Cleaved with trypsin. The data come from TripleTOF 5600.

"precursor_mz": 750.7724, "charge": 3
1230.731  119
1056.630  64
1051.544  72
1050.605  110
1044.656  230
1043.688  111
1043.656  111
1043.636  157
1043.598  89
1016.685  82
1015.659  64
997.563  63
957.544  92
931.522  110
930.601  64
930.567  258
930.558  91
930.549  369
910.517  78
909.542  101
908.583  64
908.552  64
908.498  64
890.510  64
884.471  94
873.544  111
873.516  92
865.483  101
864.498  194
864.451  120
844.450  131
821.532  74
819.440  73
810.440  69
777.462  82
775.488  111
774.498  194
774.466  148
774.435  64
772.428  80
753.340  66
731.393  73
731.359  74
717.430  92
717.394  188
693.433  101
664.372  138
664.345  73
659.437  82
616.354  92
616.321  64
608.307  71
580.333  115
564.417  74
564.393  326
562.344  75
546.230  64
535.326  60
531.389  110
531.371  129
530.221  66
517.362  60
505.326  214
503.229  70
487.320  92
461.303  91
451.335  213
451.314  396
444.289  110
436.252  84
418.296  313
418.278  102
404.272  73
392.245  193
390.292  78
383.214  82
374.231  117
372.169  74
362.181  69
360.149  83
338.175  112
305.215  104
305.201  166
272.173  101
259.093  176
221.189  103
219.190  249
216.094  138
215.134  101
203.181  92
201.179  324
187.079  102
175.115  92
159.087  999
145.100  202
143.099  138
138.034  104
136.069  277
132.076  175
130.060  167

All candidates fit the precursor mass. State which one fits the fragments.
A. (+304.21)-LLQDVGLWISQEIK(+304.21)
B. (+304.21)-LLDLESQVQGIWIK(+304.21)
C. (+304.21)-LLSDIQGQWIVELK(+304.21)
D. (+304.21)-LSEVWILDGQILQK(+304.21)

Chosen: A ((+304.21)-LLQDVGLWISQEIK(+304.21)). Tally of matched b and y ions: 11 for A, 4 for B, 5 for C and 4 for D.

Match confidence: 99%
Peak annotations: 451.314 -> y1, 564.393 -> y2, 418.296 -> b1, 1043.636 -> b7, 774.466 -> b4, 873.544 -> b5, 531.389 -> b2, 693.433 -> y3, 930.558 -> b6, 659.437 -> b3, 908.552 -> y5, 890.510 -> y5-H2O, 908.498 -> y13-NH3++